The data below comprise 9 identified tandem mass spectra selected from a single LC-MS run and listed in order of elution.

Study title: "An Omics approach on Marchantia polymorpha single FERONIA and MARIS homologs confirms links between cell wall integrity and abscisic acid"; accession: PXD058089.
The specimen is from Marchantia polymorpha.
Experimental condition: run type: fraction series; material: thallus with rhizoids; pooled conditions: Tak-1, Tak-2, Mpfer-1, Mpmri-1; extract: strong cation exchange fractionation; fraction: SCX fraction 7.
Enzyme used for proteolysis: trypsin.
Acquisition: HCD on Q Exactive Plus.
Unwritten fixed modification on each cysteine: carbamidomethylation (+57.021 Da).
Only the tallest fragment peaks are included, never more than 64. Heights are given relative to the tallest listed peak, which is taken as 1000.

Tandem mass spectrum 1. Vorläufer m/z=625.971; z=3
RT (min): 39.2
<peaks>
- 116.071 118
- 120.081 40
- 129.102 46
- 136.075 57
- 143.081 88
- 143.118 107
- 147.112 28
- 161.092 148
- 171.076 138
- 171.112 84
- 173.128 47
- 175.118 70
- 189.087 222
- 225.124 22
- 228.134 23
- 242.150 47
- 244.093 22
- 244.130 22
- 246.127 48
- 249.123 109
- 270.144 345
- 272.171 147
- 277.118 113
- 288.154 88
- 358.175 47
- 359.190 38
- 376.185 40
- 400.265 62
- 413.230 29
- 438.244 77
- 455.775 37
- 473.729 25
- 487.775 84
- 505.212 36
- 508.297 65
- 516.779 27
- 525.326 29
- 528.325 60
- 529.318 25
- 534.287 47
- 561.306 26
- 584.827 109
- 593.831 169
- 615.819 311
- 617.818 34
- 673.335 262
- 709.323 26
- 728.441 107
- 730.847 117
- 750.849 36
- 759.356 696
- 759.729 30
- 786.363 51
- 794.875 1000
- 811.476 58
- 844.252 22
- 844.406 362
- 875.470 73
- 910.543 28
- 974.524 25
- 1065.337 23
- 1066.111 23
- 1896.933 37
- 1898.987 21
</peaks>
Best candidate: STVAGDDYNQGSGVPRPR
ID confidence: near certain, 99%
Competing matches: none
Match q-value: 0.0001
What each peak is: y1 at 175.12, y2 at 272.17, y4 at 525.33, y10^2+ at 534.29, y11^2+ at 615.82, y12^2+ at 673.34, y13^2+ at 730.85, y14^2+ at 759.36, y15^2+ at 794.88, y16^2+ at 844.41, b2 at 189.09, b3 at 288.15, b4 at 359.19, y4-17 at 508.30, y14-17^2+ at 750.85, y15-17^2+ at 786.36, b2-18 at 171.08, b3-18 at 270.14, a2 at 161.09, internal-VA-28 at 143.12, internal-VA at 171.11, internal-VAG at 228.13, internal-AGD at 244.09, internal-SGV at 244.13, immonium Y at 136.08

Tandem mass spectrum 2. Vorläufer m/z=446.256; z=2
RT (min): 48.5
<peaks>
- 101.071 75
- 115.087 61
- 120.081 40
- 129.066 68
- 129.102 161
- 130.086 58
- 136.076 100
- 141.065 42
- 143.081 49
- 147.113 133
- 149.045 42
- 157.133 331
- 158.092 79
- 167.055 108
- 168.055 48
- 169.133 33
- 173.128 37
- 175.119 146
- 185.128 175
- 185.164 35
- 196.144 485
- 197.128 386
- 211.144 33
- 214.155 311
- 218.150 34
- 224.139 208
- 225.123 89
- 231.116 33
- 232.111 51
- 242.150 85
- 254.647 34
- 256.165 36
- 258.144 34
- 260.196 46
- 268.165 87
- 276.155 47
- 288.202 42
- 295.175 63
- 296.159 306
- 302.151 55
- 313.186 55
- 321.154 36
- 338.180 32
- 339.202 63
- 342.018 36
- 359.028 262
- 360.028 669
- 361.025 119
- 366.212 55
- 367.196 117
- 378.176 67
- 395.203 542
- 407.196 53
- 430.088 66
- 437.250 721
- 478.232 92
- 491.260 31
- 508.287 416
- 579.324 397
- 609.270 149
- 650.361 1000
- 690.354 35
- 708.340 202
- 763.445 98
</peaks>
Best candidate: QLAALGYR
ID confidence: near certain, 99%
Competing matches: none
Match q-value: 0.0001
What each peak is: y1 at 175.12, y2 at 338.18, y3 at 395.20, y4 at 508.29, y4^2+ at 254.65, y5 at 579.32, y6 at 650.36, y7 at 763.45, b2 at 242.15, b3 at 313.19, y1-17 at 158.09, y2-17 at 321.15, y3-17 at 378.18, y4-17 at 491.26, b2-18 at 224.14, b2-17 at 225.12, b3-18 at 295.18, b3-17 at 296.16, b4-18 at 366.21, b4-17 at 367.20, a1 at 101.07, a2 at 214.16, precursor-18^2+ at 437.25, internal-AA-28 at 115.09, internal-AA at 143.08, internal-LAA at 256.17, immonium Y at 136.08
Apparently also in the isolation window: ALVMAMEK [z=2] - y1 at 147.11, b2 at 185.13, y2 at 276.16, y3 at 407.20, y4 at 478.23, y5 at 609.27, y6 at 708.34

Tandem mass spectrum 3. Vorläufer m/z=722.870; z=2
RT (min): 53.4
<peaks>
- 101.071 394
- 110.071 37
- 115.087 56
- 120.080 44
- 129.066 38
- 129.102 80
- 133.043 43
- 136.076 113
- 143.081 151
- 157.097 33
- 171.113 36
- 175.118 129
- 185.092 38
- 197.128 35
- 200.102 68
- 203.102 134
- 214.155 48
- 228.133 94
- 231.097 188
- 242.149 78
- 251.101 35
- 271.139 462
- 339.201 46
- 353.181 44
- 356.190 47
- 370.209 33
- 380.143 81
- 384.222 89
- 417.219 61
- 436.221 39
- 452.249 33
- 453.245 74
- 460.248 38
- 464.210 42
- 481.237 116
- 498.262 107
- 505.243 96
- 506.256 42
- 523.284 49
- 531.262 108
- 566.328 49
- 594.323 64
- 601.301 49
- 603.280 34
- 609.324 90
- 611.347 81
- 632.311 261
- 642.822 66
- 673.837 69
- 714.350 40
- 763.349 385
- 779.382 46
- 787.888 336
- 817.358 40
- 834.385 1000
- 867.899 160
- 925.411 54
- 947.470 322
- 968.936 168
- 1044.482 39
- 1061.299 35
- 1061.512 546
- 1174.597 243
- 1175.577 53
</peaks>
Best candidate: AAQLNIAMTNGNAR
ID confidence: near certain, 99%
Competing matches: none
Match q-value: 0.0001
What each peak is: y1 at 175.12, y4 at 417.22, y5 at 531.26, y6 at 632.31, y7 at 763.35, y8 at 834.39, y9 at 947.47, y10 at 1061.51, y11 at 1174.60, b2 at 143.08, b3 at 271.14, b4 at 384.22, b5 at 498.26, b6 at 611.35, y8-17 at 817.36, y10-17 at 1044.48, y12-18^2+ at 642.82, b5-17 at 481.24, b6-17 at 594.32, a2 at 115.09, precursor-17^2+ at 714.35, internal-AQ at 200.10, internal-QL-28 at 214.16, internal-LN at 228.13, internal-QL at 242.15, internal-QLN at 356.19, immonium Q at 101.07

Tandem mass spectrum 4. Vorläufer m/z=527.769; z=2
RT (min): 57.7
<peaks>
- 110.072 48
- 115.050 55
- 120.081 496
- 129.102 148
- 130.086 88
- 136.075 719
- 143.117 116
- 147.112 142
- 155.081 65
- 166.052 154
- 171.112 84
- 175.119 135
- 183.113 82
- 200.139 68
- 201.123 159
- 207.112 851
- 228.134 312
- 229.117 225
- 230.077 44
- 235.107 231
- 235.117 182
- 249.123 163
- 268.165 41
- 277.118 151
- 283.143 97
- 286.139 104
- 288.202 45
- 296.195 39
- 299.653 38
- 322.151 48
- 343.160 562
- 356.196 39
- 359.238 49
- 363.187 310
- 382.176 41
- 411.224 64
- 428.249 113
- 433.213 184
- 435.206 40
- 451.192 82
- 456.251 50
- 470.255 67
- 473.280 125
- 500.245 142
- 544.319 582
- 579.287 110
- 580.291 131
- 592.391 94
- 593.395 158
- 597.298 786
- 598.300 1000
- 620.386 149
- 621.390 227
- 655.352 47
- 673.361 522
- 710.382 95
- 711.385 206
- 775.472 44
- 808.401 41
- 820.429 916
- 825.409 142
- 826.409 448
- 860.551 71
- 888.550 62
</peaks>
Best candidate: AYFEANALR
ID confidence: near certain, 99%
Competing matches: none
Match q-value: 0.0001
What each peak is: y1 at 175.12, y2 at 288.20, y3 at 359.24, y4 at 473.28, y5 at 544.32, y6 at 673.36, y7 at 820.43, b2 at 235.11, b3 at 382.18, y4-17 at 456.25, y6-18 at 655.35, a2 at 207.11, immonium F at 120.08, immonium Y at 136.08

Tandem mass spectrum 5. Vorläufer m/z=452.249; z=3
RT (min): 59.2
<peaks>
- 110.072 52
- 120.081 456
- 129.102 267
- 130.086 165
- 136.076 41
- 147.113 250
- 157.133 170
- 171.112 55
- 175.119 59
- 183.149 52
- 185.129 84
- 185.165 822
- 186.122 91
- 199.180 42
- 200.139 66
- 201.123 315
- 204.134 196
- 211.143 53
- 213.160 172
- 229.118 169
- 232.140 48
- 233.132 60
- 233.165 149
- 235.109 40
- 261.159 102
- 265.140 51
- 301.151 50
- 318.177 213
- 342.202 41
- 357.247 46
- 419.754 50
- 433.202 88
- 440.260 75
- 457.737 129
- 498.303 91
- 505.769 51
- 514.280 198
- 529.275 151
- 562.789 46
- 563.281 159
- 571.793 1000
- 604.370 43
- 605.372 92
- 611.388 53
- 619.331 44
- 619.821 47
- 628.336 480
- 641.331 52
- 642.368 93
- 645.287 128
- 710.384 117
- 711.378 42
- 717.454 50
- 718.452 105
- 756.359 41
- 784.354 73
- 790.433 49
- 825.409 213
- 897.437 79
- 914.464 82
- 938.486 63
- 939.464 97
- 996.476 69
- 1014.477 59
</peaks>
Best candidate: VLDILRPDDNGK
ID confidence: near certain, 99%
Competing matches: none
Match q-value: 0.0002
What each peak is: y1 at 147.11, y2 at 204.13, y3 at 318.18, y4 at 433.20, y6 at 645.29, y8 at 914.46, y8^2+ at 457.74, y9^2+ at 514.28, y10^2+ at 571.79, y11^2+ at 628.34, b2 at 213.16, y1-18 at 129.10, y1-17 at 130.09, y2-18 at 186.12, y3-17 at 301.15, y7-17 at 784.35, y8-17 at 897.44, y9-17^2+ at 505.77, y10-18^2+ at 562.79, y10-17^2+ at 563.28, y11-18^2+ at 619.33, y11-17^2+ at 619.82, a2 at 185.17, internal-LD-28 at 201.12, internal-LD at 229.12, internal-LDI at 342.20, internal-DILR at 498.30

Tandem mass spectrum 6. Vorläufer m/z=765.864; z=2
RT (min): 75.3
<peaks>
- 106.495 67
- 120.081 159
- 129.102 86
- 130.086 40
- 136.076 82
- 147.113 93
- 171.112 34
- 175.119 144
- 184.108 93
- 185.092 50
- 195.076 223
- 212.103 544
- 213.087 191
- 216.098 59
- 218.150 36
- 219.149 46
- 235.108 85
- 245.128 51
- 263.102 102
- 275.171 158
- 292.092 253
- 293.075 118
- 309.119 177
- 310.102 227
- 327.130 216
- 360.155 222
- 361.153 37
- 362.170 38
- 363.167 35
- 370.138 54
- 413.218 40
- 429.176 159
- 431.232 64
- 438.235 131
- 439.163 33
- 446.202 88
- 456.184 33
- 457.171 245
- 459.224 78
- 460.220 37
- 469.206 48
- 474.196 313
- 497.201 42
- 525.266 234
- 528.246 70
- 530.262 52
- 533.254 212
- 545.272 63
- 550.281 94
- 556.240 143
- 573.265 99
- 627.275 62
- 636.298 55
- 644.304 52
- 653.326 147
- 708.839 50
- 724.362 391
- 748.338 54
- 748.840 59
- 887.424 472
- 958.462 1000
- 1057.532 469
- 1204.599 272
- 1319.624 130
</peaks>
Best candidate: NPDFVAYAQSYGAK
ID confidence: near certain, 99%
Competing matches: none
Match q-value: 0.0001
What each peak is: y1 at 147.11, y2 at 218.15, y3 at 275.17, y4 at 438.24, y5 at 525.27, y6 at 653.33, y7 at 724.36, y8 at 887.42, y9 at 958.46, y10 at 1057.53, y11 at 1204.60, y12 at 1319.62, y13^2+ at 708.84, b2 at 212.10, b3 at 327.13, b4 at 474.20, b5 at 573.27, b6 at 644.30, y1-18 at 129.10, y1-17 at 130.09, y6-17 at 636.30, b2-17 at 195.08, b3-18 at 309.12, b3-17 at 310.10, b4-18 at 456.18, b4-17 at 457.17, b5-17 at 556.24, b6-17 at 627.28, a2 at 184.11, a4 at 446.20, a5 at 545.27, internal-VA at 171.11, internal-PD-28 at 185.09, internal-PD at 213.09, internal-QS at 216.10, internal-AY at 235.11, internal-DF at 263.10, internal-PDF at 360.16, internal-DFV at 362.17, internal-YAQ at 363.17, internal-PDFV at 459.22, internal-PDFVA at 530.26, immonium F at 120.08, immonium Y at 136.08

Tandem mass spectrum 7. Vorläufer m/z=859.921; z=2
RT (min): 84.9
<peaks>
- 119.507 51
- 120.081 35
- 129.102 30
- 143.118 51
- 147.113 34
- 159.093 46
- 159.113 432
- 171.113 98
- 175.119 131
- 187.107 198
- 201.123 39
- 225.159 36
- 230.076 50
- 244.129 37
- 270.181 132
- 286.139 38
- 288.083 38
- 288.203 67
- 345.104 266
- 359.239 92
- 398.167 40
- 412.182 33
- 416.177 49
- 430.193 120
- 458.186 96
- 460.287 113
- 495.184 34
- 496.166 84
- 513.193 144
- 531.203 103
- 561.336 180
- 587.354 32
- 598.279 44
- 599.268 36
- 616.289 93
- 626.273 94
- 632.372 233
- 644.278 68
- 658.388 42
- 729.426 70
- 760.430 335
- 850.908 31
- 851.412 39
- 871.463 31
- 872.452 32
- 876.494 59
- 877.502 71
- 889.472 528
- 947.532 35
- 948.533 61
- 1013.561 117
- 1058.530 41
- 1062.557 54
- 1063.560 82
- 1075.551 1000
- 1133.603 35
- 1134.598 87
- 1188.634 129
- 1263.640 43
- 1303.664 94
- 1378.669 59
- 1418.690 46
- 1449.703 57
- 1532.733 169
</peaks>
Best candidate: SVGGDDIWEQATTALR
ID confidence: near certain, 99%
Competing matches: none
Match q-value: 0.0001
What each peak is: y1 at 175.12, y2 at 288.20, y3 at 359.24, y4 at 460.29, y5 at 561.34, y6 at 632.37, y7 at 760.43, y8 at 889.47, y9 at 1075.55, y10 at 1188.63, y11 at 1303.66, y12 at 1418.69, y14 at 1532.73, b2 at 187.11, b3 at 244.13, b5 at 416.18, b6 at 531.20, y8-18 at 871.46, y8-17 at 872.45, y9-17 at 1058.53, b5-18 at 398.17, b6-18 at 513.19, b7-18 at 626.27, a2 at 159.11, precursor-18^2+ at 850.91, precursor-17^2+ at 851.41, internal-GGD at 230.08, internal-GDD at 288.08, internal-GGDD at 345.10, internal-EQAT at 430.19, immonium W at 159.09

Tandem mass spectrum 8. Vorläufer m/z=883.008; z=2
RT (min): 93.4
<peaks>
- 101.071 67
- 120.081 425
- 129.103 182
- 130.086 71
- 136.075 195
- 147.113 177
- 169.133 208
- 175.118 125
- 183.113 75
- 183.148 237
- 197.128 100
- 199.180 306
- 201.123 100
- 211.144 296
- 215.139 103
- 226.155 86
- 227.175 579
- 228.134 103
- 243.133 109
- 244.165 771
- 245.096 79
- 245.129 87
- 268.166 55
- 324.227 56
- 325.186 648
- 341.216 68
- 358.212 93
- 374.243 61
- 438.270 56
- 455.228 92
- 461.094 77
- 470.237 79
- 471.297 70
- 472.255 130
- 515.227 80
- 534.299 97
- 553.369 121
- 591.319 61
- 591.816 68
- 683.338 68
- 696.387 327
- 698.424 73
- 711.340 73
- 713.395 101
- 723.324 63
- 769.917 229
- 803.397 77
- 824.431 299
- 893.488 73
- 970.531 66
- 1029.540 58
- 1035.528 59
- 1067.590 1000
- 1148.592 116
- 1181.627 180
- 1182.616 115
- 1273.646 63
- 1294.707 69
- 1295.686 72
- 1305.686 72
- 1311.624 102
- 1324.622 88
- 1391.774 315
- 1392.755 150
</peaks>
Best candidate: ILFPLNPGSICPVIPK
ID confidence: near certain, 99%
Competing matches: none
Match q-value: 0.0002
What each peak is: y1 at 147.11, y2 at 244.17, y5 at 553.37, y6 at 713.40, y9 at 970.53, y10 at 1067.59, y10^2+ at 534.30, y11 at 1181.63, y11^2+ at 591.32, y12 at 1294.71, y13 at 1391.77, y13^2+ at 696.39, y14^2+ at 769.92, b2 at 227.18, b3 at 374.24, b4 at 471.30, b6 at 698.42, y1-18 at 129.10, y1-17 at 130.09, y2-18 at 226.16, a2 at 199.18, internal-PV-28 at 169.13, internal-SI-18 at 183.11, internal-PL-28 at 183.15, internal-PV at 197.13, internal-SI at 201.12, internal-PL at 211.14, internal-LN at 228.13, internal-FP at 245.13, internal-PLN at 325.19, internal-LFP at 358.21, internal-FPLN at 472.26, internal-PGSIC at 515.23, immonium F at 120.08, y11^2+ 13C at 591.82

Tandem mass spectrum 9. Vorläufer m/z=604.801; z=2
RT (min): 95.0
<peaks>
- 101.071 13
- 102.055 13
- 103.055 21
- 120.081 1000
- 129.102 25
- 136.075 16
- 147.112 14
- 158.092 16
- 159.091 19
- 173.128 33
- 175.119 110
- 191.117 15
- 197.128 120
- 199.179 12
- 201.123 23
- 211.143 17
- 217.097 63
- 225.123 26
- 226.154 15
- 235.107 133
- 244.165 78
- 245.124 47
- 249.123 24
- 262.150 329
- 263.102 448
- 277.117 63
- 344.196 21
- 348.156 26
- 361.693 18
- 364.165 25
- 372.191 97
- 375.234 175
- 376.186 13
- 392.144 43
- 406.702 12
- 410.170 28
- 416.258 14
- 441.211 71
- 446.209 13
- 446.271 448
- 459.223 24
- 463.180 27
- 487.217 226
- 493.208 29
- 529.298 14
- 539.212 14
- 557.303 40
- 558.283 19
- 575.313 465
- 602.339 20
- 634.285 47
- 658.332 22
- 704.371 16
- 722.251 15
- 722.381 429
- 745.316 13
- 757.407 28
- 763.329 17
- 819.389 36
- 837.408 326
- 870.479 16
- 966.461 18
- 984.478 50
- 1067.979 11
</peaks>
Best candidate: (pyro)-QIFDFEAISR
ID confidence: near certain, 99%
Competing matches: none
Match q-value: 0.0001
What each peak is: y1 at 175.12, y2 at 262.15, y3 at 375.23, y4 at 446.27, y5 at 575.31, y6 at 722.38, y6^2+ at 361.69, y7 at 837.41, y8 at 984.48, b2 at 225.12, b3 at 372.19, b4 at 487.22, b5 at 634.29, b6 at 763.33, y1-17 at 158.09, y2-17 at 245.12, y5-18 at 557.30, y5-17 at 558.28, y6-18 at 704.37, y7-18 at 819.39, y8-18 at 966.46, b6-18 at 745.32, a2 at 197.13, a3 at 344.20, a4 at 459.22, internal-IS-28 at 173.13, internal-IS at 201.12, internal-FD-28 at 235.11, internal-FE-28 at 249.12, internal-FD at 263.10, internal-FE at 277.12, internal-FEA at 348.16, internal-IFD at 376.19, internal-DFE at 392.14, internal-FDF at 410.17, internal-DFEA at 463.18, internal-FDFE at 539.21, immonium Q at 101.07, immonium E at 102.06, immonium F at 120.08